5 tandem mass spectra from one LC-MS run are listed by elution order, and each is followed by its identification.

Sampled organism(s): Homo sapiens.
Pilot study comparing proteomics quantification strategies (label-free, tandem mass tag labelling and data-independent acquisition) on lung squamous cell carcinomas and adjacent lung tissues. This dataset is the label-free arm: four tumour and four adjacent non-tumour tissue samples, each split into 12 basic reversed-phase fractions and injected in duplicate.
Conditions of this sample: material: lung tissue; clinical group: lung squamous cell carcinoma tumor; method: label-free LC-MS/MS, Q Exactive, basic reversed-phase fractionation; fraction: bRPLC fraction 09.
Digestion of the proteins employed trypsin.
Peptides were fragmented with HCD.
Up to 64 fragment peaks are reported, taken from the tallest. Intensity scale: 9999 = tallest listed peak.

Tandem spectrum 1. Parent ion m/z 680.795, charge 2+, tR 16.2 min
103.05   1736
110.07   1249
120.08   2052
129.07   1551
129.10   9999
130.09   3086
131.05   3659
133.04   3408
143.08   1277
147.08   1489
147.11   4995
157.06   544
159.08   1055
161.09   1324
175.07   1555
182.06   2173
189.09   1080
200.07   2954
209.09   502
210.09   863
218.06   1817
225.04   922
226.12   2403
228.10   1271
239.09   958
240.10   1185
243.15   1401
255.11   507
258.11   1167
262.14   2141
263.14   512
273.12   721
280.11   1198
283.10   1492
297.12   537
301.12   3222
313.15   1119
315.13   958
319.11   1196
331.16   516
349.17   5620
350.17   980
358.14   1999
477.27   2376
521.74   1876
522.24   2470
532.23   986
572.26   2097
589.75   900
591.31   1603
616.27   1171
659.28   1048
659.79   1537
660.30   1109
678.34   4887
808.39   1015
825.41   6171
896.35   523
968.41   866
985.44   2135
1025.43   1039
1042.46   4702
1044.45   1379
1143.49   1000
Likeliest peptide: (carb)-SSTGC(cam)FSNKSDK
Certainty: secure
Matched intensity: 67% | Protein's organism: Homo sapiens | Measured neutral mass: 1359.575 Da
Annotated peaks: a1 (103.05); immonium F (120.08); y1-H2O (129.10); y1-NH3 (130.09); b1 (131.05); immonium C(cam) (133.04); y1 (147.11); internal-TG (159.08); internal-ST-CO (161.09); internal-ST (189.09); b2-H2O (200.07); internal-GC(cam) (218.06); internal-NK (243.15); y2 (262.14); b3-H2O (301.12); internal-TGC(cam) (319.11); y3-H2O (331.16); y3 (349.17); b4-H2O (358.14); y4 (477.27); y9++ (521.74); y10++ (572.26); y5 (591.31); y6 (678.34); y7 (825.41); y8-NH3 (968.41); y8 (985.44); y9-NH3 (1025.43); y9 (1042.46)

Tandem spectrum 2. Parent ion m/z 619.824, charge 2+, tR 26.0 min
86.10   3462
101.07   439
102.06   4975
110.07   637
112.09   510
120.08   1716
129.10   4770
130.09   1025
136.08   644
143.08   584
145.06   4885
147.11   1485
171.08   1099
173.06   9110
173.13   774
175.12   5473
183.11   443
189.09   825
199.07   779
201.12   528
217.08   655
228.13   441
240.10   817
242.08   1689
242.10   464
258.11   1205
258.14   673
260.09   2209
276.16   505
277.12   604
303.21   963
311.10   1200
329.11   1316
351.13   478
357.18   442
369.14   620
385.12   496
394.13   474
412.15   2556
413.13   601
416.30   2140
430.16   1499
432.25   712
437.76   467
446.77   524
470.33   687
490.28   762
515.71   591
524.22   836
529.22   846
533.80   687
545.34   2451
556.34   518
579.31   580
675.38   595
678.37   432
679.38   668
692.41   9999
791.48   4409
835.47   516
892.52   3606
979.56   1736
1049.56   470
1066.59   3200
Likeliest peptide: (carb)-ESSTVFELKR
Certainty: secure
Matched intensity: 73% | Protein's organism: Homo sapiens | Measured neutral mass: 1237.633 Da
Annotated peaks: immonium L/I (86.10); immonium E (102.06); immonium R-NH3 (112.09); immonium F (120.08); a1 (145.06); internal-ST-H2O (171.08); b1 (173.06); internal-TV-CO (173.13); y1 (175.12); internal-TV-H2O (183.11); internal-ST (189.09); internal-TV (201.12); b2-H2O (242.08); b2 (260.09); internal-FE (277.12); y2 (303.21); b3-H2O (329.11); y3 (416.30); b4-H2O (430.16); y7-H2O++ (437.76); y7++ (446.77); y8++ (490.28); b5-H2O (529.22); y9++ (533.80); y4 (545.34); y5-NH3 (675.38); y5 (692.41); y6 (791.48); y7 (892.52); y8 (979.56); y9-NH3 (1049.56); y9 (1066.59)

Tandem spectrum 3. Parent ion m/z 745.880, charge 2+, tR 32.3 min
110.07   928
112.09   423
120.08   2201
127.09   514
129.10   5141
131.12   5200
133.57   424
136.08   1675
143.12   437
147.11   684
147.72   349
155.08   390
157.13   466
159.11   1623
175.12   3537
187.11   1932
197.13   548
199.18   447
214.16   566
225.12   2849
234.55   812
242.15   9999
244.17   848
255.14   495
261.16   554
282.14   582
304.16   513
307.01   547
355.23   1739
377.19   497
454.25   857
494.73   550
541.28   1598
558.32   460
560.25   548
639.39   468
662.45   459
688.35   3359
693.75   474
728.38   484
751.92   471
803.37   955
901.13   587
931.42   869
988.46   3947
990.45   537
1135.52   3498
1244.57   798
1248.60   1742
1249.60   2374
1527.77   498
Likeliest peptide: LQLFGQDFSHAAR isolated at M+1
Certainty: probable
Matched intensity: 59% | Protein's organism: Homo sapiens | Measured neutral mass: 1489.745 Da (M+1 peak)
Annotated peaks: immonium H (110.07); immonium R-NH3 (112.09); immonium F (120.08); y1 (175.12); a2 (214.16); b2-NH3 (225.12); b2 (242.15); internal-LF (261.16); b3 (355.23); y4 (454.25); y9++ (494.73); y5 (541.28); y6 (688.35); y7 (803.37); y8 (931.42); y9 (988.46); y10 (1135.52); y11 (1248.60); y11 isotope (1249.60)

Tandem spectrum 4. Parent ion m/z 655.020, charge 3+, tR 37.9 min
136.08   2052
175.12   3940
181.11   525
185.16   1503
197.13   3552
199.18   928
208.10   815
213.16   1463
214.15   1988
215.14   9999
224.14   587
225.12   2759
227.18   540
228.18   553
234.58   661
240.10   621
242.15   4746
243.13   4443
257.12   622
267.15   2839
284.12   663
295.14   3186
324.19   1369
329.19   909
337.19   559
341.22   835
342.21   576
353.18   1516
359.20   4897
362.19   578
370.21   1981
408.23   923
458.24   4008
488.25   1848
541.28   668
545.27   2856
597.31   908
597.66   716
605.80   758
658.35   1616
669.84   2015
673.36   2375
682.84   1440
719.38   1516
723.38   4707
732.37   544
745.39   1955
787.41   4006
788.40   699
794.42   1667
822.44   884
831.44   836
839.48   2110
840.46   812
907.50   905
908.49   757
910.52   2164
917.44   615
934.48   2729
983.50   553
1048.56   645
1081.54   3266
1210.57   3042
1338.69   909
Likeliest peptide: (carb)-IQQLVKEFFNGKEPSR
Certainty: probable
Other candidates: IQQLVK(carb)EFFNGKEPSR [outside chance]
The peaks do not settle the modification site.
Matched intensity: 33% | Protein's organism: Homo sapiens | Measured neutral mass: 1962.038 Da
Annotated peaks for the first candidate: y1 (175.12); y6++ (337.19); internal-QLV (341.22); y3 (359.20); internal-QQL (370.21); y4 (488.25); y9++ (541.28); y10++ (605.80); y11++ (669.84); y6 (673.36); y12++ (719.38); y7 (787.41); b13-NH3++ (794.42); y14-NH3++ (831.44); y8-NH3 (917.44); y8 (934.48); y9 (1081.54); y10 (1210.57); y11 (1338.69)

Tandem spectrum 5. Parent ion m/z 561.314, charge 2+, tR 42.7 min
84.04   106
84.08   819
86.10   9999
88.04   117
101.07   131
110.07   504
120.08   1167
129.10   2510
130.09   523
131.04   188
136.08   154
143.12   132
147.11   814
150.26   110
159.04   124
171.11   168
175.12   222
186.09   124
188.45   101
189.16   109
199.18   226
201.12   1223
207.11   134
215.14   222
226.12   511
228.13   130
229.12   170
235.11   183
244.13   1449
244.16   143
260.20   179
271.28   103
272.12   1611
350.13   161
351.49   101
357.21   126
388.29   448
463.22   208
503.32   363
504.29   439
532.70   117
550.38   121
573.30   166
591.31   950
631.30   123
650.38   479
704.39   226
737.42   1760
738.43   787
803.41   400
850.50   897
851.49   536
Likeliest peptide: (carb)-DILSFDKIK
Certainty: secure
Matched intensity: 78% | Protein's organism: Homo sapiens | Measured neutral mass: 1120.613 Da
Annotated peaks: immonium K-NH3 (84.08); immonium L/I (86.10); immonium D (88.04); immonium F (120.08); y1-H2O (129.10); y1-NH3 (130.09); a1 (131.04); y1 (147.11); b1 (159.04); internal-LS (201.12); internal-SF-CO (207.11); internal-SF (235.11); a2 (244.13); y2 (260.20); b2 (272.12); internal-SFD (350.13); a3 (357.21); y3 (388.29); internal-LSFD (463.22); y4 (503.32); y5 (650.38); y6 (737.42); y7 (850.50)